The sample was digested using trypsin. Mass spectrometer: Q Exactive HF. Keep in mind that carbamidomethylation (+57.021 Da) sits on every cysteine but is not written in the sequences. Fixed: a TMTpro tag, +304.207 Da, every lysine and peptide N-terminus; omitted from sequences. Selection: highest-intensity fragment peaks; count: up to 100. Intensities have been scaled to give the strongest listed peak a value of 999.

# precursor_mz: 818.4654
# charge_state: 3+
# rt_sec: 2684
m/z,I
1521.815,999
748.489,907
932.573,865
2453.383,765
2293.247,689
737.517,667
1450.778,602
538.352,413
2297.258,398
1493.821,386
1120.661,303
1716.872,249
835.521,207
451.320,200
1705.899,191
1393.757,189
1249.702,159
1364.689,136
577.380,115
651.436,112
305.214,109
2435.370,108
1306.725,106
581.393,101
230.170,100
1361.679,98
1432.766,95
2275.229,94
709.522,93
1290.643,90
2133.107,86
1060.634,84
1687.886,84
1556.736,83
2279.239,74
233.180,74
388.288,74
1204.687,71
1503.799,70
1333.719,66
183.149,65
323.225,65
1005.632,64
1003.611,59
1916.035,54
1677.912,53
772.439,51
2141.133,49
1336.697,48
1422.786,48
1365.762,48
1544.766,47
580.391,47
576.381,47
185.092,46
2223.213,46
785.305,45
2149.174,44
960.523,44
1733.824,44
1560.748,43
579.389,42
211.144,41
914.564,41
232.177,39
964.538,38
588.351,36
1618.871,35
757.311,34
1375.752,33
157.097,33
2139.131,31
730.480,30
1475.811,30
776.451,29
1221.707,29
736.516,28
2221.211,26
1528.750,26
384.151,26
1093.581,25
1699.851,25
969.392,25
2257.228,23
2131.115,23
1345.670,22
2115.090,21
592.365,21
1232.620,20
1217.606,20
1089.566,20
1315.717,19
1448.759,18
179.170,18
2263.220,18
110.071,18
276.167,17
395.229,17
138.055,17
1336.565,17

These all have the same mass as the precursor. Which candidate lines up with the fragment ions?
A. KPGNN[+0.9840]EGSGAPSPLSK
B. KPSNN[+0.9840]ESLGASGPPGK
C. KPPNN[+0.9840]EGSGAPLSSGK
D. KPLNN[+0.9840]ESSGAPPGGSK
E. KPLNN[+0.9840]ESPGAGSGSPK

Pick A, KPGNN[+0.9840]EGSGAPSPLSK.

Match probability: 0.99
Peak assignments: internal-PS-CO = 157.097; internal-PL-CO = 183.149; internal-PS = 185.092; internal-PL = 211.144; whole tag = 305.214; internal-PGNN[+0.9840] = 384.151; internal-PSPL = 395.229; y1+ = 451.320; y2+ = 538.352; y3+ = 651.436; a1+ = 709.522; y4-H2O+ = 730.480; b1+ = 737.517; y4+ = 748.489; y5+ = 835.521; y6-H2O+ = 914.564; y6+ = 932.573; y7+ = 1003.611; b4+ = 1005.632; y8+ = 1060.634; b5+ = 1120.661; y10+ = 1204.687; a6+ = 1221.707; b6+ = 1249.702; b7+ = 1306.725; y11-H2O+ = 1315.717; y11+ = 1333.719; a8+ = 1365.762; b8-H2O+ = 1375.752; b8+ = 1393.757; a9+ = 1422.786; b9-H2O+ = 1432.766; y12+ = 1448.759; b9+ = 1450.778; a10+ = 1493.821; b10-H2O+ = 1503.799; b10+ = 1521.815; b11+ = 1618.871; a12+ = 1677.912; b12-H2O+ = 1687.886; y15-NH3+ = 1699.851; b12+ = 1705.899; y15+ = 1716.872; b14+ = 1916.035; prec+ = 2453.383